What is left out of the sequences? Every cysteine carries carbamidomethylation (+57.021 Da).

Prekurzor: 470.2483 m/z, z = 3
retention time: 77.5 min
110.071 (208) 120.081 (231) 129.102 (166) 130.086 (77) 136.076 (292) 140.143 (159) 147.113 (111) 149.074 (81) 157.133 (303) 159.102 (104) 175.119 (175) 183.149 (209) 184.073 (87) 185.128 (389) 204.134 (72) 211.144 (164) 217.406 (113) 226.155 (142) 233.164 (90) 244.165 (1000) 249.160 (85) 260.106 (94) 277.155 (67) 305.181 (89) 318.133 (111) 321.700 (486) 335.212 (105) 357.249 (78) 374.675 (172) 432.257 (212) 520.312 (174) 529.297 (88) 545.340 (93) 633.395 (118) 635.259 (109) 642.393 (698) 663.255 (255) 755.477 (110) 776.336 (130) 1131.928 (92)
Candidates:
1. SSMHGYILYLPK 99%
Mods: none
Formula: C66H101N15O17S
Precursor error: +0.7 ppm
Matched intensity: 38%
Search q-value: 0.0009
Protein: Ribonucleases P/MRP protein subunit (A0A0F7SV89)
Taxon: Phaffia rhodozyma
Ion assignments:
* 147.11 = y1
* 244.17 = y2
* 357.25 = y3
* 520.31 = y4
* 633.40 = y5
* 663.26 = b6
* 776.34 = b7
* 129.10 = y1-H2O
* 130.09 = y1-NH3
* 226.16 = y2-H2O
* 635.26 = a6
* 110.07 = imm H
* 136.08 = imm Y
Likely co-fragmented peptide: AILPIISGR (2+), giving y1 175.12, b2 185.13, y4 432.26, y5 545.34, y6 642.39, y7 755.48

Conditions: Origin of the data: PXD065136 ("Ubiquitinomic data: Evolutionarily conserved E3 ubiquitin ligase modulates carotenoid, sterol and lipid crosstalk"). This one is from Phaffia rhodozyma. The digest was prepared with trypsin. How were the spectra acquired? On Q Exactive HF-X, using HCD.